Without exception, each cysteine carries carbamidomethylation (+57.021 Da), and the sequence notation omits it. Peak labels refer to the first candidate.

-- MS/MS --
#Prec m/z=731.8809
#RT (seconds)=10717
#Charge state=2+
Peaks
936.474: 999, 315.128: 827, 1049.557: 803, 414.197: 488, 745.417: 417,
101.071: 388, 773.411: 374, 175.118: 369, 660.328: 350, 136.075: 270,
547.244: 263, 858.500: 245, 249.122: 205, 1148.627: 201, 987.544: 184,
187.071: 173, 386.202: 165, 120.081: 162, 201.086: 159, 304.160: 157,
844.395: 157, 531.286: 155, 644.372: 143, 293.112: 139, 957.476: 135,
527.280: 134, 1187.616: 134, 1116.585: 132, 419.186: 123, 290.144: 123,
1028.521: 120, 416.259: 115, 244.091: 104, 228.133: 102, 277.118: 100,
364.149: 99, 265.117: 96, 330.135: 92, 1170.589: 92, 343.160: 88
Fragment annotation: 175.118 (y1 +R); 290.144 (y2 +D); 419.186 (y3 +E); 547.244 (y4 +Q); 660.328 (y5 +L); 773.411 (y6 +L); 936.474 (y7 +Y); 1049.557 (y8 +I); 1148.627 (y9 +V); 187.071 (b2 +AD); 315.128 (b3 +Q); 414.197 (b4 +V); 527.280 (b5 +I); 386.202 (a4); 228.133 (internal QV); 244.091 (internal DQ); 343.160 (internal DQV); 101.071 (immonium Q); 136.075 (immonium Y)
Potential peptides:
- ADQVIYLLQEDR (confidence 0.99)
Chemical formula: C64H103N17O22; Monoisotopic mass: 1461.7464 Da; Intensity explained: 66%; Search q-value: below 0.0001; Precursor neutral mass: 1461.747 Da; Residues the ladder does not order: A1-D2

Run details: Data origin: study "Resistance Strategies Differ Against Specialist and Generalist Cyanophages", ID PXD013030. Sample details: organism: Synechococcus; treatment: cyanophage infection. Digestion: trypsin. Note that the data were acquired on Q Exactive with HCD fragmentation.